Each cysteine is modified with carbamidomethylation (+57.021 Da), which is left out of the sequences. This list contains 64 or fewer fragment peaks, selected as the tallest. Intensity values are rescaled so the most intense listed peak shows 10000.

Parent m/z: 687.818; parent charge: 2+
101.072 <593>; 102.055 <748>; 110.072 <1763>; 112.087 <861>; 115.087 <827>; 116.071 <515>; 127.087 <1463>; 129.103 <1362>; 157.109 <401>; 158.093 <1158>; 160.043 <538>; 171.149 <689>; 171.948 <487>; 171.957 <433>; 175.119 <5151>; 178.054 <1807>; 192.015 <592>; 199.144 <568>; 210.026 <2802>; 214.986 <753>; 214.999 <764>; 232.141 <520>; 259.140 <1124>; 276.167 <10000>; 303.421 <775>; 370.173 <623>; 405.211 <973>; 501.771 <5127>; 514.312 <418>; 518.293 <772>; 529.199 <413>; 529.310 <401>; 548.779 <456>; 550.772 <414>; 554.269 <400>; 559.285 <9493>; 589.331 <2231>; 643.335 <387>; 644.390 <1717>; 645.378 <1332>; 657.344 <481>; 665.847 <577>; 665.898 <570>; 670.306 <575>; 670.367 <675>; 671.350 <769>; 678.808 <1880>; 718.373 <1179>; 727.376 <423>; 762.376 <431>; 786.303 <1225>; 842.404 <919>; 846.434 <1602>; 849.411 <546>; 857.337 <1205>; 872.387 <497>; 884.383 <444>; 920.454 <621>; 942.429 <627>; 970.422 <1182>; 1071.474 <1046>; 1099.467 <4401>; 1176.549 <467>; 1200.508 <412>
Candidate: [+27.9949]-NDDRQEAIETR (prob. 80%)
Fragment assignments:
101.072  imm(Q)
102.055  imm(E)
112.087  imm(R-NH3)
157.109  y1-H2O
158.093  y1-NH3
175.119  y1
259.140  y2-NH3
276.167  y2
405.211  y3
501.771  y8(2+)
518.293  y4
529.199  b4
550.772  y9-NH3(2+)
559.285  y9(2+)
589.331  y5
678.808  precursor-H2O(2+)
718.373  y6
786.303  b6
846.434  y7
857.337  b7
942.429  a8
970.422  b8
1071.474  a9
1099.467  b9
1200.508  b10

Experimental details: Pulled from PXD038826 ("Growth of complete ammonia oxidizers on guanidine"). Sample origin: Candidatus Nitrospira inopinata. Proteins were digested with trypsin. Which instrument and fragmentation? Q Exactive HF and HCD.